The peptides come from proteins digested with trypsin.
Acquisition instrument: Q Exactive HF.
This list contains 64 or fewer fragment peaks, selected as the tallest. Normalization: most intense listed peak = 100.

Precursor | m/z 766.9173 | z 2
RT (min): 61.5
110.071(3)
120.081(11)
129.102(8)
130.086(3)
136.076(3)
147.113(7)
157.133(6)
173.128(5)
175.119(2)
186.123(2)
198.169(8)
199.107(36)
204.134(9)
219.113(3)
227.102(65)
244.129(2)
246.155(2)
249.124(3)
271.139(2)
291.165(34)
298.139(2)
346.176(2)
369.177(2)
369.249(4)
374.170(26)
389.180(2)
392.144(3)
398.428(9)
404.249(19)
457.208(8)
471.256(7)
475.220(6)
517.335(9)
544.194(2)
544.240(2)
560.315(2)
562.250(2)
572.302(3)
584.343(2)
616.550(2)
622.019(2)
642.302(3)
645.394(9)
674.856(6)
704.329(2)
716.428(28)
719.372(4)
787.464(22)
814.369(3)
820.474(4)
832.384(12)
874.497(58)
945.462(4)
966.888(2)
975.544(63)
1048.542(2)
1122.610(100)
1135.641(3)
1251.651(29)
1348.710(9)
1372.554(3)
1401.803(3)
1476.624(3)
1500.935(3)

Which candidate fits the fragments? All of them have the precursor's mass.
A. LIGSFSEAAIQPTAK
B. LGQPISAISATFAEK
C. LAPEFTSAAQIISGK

The answer is LAPEFTSAAQIISGK, option C. b and y ions with a match: 1 for A, 1 for B and 14 for C.

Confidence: near certain, 99%
Annotated peaks: 147.113 y1, 204.134 y2, 291.165 y3, 404.249 y4, 517.335 y5, 645.394 y6, 716.428 y7, 787.464 y8, 874.497 y9, 975.544 y10, 1122.610 y11, 1251.651 y12, 1348.710 y13, 674.856 y13²⁺, 129.102 y1-H2O, 130.086 y1-NH3, 186.123 y2-H2O, 157.133 a2, 199.107 internal-PE-CO, 227.102 internal-PE, 249.124 internal-FT, 271.139 internal-AAQ, 298.139 internal-APE, 374.170 internal-PEF, 475.220 internal-PEFT, 562.250 internal-PEFTS, 120.081 F immonium